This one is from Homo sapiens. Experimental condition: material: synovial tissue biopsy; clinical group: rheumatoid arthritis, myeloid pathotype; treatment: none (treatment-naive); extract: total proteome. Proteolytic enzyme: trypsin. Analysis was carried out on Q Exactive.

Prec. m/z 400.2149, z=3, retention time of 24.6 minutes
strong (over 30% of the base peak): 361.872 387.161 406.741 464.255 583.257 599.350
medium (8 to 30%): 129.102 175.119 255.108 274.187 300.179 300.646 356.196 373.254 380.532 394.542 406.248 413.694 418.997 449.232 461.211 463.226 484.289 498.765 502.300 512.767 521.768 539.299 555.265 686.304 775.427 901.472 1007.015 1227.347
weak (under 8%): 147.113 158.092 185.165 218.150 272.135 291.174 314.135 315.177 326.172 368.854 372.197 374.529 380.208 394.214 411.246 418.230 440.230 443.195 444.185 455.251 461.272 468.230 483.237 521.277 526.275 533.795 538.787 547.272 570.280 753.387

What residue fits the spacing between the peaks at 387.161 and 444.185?
For a gap of 57.024, the match is glycine (G), with residue mass 57.021.

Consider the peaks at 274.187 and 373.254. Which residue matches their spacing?
The difference is 99.067, which corresponds to valine (V), residue mass 99.068.

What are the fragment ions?
y1 +R (175.12), y2 +V (274.19), y3 +V (373.25), y4 +Q[Deamidated] (502.30), y5 +P (599.35), y5²⁺ (300.18), y7²⁺ +GR (406.74), y8²⁺ +D (464.26), y9³⁺ +R (361.87), b2 +DR (272.14), b3 +D (387.16), b4 +G (444.19), b5²⁺ +R (300.65), b7²⁺ +PQ[Deamidated] (413.69), b8²⁺ +V (463.23), b9²⁺ +V (512.77), y1-NH3 (158.09), y4-H2O (484.29), y8-H2O²⁺ (455.25), y9-NH3²⁺ (533.80), b2-NH3 (255.11), b5-NH3 (583.26), precursor-H2O³⁺ (394.21), precursor-NH3³⁺ (394.54), internal PQ[Deamidated]V (326.17)

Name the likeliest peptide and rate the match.
* DRDGRPQ[Deamidated]VVR (very strong)